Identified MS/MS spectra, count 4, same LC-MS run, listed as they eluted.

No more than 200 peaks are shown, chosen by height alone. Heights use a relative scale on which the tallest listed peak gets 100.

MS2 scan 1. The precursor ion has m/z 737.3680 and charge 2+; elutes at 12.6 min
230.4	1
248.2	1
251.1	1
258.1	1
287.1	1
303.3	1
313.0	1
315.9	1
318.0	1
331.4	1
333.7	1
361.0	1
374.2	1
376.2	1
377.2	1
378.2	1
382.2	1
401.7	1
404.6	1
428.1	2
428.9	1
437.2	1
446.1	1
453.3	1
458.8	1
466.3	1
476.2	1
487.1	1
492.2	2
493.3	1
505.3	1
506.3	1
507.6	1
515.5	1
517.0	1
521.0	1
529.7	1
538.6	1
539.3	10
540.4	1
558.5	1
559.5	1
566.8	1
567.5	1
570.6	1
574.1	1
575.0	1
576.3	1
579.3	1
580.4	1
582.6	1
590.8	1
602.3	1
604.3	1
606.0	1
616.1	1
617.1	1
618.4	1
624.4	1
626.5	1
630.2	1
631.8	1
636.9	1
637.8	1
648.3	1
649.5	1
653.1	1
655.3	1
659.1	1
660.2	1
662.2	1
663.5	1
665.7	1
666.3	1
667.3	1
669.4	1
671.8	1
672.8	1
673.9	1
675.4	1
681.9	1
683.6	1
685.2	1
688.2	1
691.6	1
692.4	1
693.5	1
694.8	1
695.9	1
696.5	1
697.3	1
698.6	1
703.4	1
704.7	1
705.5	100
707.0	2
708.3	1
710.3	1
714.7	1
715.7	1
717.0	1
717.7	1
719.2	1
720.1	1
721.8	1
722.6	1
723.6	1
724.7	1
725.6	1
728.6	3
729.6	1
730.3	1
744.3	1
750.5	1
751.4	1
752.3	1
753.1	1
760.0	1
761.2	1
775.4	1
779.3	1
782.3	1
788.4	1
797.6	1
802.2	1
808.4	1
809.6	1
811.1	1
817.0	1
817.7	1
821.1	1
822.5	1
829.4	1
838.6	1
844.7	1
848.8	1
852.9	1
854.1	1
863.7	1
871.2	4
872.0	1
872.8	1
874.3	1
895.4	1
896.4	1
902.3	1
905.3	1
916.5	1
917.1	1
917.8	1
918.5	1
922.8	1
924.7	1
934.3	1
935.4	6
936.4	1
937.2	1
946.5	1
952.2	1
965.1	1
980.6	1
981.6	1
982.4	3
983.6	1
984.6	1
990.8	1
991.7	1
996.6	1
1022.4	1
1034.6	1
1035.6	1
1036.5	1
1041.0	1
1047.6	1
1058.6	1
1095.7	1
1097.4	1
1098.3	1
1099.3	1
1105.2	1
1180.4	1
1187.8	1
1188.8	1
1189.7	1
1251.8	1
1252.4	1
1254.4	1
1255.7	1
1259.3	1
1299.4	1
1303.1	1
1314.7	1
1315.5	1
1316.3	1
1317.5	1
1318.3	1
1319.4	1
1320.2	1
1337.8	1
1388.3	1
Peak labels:
* 539.3 = y2
* 982.4 = y7
* 935.4 = b7
* 728.6 = precursor-H2O²⁺
* 540.4 = y2 13C
* 936.4 = b7 13C
Best candidate: [TMT6plex]-M[Oxidation]DSSGPDYK[TMT6plex]
Confidence: 90%
Next best: n/a
Precursor error: -0.6 ppm
Order not fixed by the main ion series: M1-D2, S3-D7, Y8-K9

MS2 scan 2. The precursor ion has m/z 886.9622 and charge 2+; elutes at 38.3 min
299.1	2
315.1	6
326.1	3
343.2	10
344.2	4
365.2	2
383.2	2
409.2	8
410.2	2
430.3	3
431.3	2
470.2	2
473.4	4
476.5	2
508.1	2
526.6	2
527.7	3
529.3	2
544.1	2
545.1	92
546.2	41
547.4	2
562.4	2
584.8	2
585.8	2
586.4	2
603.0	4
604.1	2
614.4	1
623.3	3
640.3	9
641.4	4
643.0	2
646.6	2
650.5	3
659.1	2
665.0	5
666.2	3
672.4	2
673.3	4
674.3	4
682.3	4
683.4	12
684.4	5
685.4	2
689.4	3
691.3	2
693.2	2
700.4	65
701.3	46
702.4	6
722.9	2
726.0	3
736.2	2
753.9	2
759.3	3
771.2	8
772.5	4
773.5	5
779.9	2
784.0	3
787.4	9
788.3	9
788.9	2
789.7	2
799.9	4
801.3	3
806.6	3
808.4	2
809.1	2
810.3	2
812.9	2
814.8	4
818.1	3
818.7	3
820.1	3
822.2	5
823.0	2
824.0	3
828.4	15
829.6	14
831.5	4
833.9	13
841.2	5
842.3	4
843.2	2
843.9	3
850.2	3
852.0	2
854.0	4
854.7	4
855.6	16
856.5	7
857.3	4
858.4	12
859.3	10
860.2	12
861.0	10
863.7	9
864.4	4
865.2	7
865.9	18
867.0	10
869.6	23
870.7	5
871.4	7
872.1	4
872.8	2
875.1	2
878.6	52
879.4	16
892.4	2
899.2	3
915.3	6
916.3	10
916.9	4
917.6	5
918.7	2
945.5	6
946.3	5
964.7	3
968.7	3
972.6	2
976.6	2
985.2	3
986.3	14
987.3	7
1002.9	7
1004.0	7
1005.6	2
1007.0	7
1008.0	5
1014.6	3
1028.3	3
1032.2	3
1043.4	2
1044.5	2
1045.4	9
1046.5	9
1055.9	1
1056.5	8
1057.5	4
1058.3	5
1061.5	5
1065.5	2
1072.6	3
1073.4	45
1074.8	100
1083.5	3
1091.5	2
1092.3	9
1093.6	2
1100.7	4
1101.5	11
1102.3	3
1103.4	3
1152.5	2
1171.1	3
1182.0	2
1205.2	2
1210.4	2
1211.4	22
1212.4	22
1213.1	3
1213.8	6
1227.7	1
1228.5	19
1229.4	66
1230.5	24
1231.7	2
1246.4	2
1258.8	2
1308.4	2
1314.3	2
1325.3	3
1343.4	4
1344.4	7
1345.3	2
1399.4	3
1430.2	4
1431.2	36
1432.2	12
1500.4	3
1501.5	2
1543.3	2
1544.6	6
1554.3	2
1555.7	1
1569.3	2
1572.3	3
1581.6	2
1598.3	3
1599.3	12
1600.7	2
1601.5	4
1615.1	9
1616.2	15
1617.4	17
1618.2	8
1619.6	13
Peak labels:
* 700.4 = y6
* 771.2 = y7
* 828.4 = y8
* 915.3 = y9
* 986.3 = y10
* 1228.5 = y12
* 343.2 = b1
* 545.1 = b3
* 673.3 = b4
* 787.4 = b5
* 858.4 = b6
* 945.5 = b7
* 1073.4 = b9
* 683.4 = y6-NH3
* 810.3 = y8-H2O
* 1211.4 = y12-NH3
* 315.1 = a1
* 759.3 = a5
* 1045.4 = a9
* 546.2 = b3 13C
* 684.4 = y6-NH3 13C
* 987.3 = y10 13C
Best candidate: [TMT6plex]-ISDQNASGAPPMTVR
Confidence: 99%
Next best: n/a
Precursor error: +0.5 ppm
Order not fixed by the main ion series: S2-D3, P10-R15

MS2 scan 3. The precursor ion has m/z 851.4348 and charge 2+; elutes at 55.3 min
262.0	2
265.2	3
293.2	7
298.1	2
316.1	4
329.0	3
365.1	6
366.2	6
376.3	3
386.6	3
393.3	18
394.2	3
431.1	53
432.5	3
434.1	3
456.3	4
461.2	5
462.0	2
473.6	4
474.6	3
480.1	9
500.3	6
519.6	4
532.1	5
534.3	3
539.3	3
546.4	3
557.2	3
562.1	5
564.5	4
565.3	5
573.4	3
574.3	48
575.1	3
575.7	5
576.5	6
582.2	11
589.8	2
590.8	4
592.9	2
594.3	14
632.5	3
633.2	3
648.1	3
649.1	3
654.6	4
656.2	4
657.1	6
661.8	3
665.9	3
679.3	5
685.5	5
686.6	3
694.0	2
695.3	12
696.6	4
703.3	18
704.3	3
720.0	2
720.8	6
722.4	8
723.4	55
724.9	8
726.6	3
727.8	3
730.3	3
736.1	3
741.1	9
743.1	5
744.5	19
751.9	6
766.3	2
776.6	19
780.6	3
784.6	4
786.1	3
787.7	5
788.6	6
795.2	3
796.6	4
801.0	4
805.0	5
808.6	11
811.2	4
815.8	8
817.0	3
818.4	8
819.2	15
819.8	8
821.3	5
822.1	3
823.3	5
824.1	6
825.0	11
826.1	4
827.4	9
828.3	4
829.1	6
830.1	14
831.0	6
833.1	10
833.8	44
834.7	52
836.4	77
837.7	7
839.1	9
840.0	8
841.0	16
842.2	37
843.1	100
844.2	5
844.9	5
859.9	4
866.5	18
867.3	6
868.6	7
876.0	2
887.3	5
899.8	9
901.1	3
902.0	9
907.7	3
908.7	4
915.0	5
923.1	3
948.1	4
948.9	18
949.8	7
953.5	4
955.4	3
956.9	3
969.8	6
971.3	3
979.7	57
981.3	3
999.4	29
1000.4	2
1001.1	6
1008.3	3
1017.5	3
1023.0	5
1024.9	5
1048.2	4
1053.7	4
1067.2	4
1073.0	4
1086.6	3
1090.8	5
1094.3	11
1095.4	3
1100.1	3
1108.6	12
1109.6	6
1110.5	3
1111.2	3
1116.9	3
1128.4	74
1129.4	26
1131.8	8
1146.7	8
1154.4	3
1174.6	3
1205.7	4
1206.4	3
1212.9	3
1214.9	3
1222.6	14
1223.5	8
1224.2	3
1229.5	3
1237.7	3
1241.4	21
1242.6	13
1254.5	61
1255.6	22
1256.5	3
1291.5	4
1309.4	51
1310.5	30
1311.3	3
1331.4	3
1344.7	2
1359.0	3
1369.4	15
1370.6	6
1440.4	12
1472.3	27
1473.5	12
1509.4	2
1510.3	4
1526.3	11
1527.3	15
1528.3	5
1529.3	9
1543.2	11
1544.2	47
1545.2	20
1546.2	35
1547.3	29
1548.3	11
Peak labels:
* 461.2 = y4
* 574.3 = y5
* 703.3 = y6
* 866.5 = y7
* 979.7 = y8
* 1108.6 = y9
* 1222.6 = y10
* 1309.4 = y11
* 393.3 = b1
* 480.1 = b2
* 594.3 = b3
* 723.4 = b4
* 836.4 = b5
* 999.4 = b6
* 1128.4 = b7
* 1241.4 = b8
* 1369.4 = b9
* 818.4 = b5-H2O
* 819.2 = b5-NH3
* 365.1 = a1
* 695.3 = a4
* 842.2 = precursor-H2O²⁺
* 394.2 = b1 13C
* 575.1 = y5 13C
* 704.3 = y6 13C
* 867.3 = y7 13C
* 1000.4 = b6 13C
* 1109.6 = y9 13C
* 1129.4 = b7 13C
* 1242.6 = b8 13C
* 1310.5 = y11 13C
* 1370.6 = b9 13C
Best candidate: [TMT6plex]-YSNELYELQASR
Confidence: 99%
Next best: n/a
Precursor error: -1.3 ppm
Order not fixed by the main ion series: A10-R12

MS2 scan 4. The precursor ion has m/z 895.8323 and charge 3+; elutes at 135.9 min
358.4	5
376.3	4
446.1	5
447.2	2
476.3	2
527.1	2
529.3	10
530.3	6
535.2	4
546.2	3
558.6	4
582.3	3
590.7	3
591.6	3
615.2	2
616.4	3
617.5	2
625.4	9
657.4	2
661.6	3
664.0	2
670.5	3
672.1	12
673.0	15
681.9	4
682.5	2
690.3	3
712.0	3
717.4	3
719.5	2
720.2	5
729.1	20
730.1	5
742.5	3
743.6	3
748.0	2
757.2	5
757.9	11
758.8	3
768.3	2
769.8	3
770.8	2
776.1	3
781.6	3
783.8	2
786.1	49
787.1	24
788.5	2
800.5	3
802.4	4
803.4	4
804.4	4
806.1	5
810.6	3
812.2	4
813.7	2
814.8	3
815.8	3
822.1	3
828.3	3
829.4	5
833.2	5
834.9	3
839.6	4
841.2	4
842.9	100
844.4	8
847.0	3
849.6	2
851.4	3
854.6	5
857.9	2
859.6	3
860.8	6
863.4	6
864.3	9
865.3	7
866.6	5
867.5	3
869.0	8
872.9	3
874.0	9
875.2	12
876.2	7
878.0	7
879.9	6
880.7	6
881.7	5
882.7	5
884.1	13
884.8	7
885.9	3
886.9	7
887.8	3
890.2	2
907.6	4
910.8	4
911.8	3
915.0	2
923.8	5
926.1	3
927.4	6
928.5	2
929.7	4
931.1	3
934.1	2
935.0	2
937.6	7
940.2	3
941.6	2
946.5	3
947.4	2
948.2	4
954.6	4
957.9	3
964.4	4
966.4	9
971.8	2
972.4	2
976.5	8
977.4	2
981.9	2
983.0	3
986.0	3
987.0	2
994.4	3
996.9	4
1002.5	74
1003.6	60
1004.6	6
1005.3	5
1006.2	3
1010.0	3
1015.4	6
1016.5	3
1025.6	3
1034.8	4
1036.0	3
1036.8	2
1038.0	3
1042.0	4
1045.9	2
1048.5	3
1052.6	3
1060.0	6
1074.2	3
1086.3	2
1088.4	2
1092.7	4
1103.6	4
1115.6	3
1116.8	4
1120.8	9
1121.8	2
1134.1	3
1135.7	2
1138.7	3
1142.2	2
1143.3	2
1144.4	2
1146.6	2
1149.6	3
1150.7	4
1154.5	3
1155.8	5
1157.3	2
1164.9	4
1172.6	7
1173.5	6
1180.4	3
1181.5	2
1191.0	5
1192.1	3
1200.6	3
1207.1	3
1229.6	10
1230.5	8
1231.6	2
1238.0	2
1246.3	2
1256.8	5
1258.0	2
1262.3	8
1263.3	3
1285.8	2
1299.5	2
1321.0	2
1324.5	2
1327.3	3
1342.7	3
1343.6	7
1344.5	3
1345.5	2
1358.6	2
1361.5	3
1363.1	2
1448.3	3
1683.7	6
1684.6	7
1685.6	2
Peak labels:
* 717.4 = y7
* 1002.5 = y10
* 1115.6 = y11
* 1172.6 = y12
* 1229.6 = y13
* 1342.7 = y14
* 672.1 = y14²⁺
* 625.4 = b4
* 1343.6 = b11
* 729.1 = b12²⁺
* 757.9 = b13²⁺
* 786.1 = b14²⁺
* 842.9 = b15²⁺
* 1120.8 = b21²⁺
* 1003.6 = y10 13C
* 1173.5 = y12 13C
* 1230.5 = y13 13C
* 1344.5 = b11 13C
Best candidate: [TMT6plex]-QPAVGSNSPLYLGGIPTSTGLSALR
Confidence: 90%
Next best: n/a
Precursor error: +1.9 ppm
Order not fixed by the main ion series: Q1-V4, G5-Y11, P16-S18, T19-L21, S22-R25

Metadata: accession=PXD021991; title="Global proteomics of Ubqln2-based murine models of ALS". The study covers Homo sapiens and Mus musculus. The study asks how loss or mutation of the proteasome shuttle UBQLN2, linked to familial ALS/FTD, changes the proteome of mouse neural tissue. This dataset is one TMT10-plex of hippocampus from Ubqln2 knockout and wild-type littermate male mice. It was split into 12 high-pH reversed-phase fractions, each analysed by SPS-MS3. Sample details: material: hippocampus; tmt channels: Ubqln2 knockout and wild type littermates mixed; method: TMT10-plex SPS-MS3, Orbitrap Fusion; fraction: 1. Enzyme used for proteolysis: trypsin. Fragmentation was done with CID. Expect fragment mass errors of up to 0.5 m/z.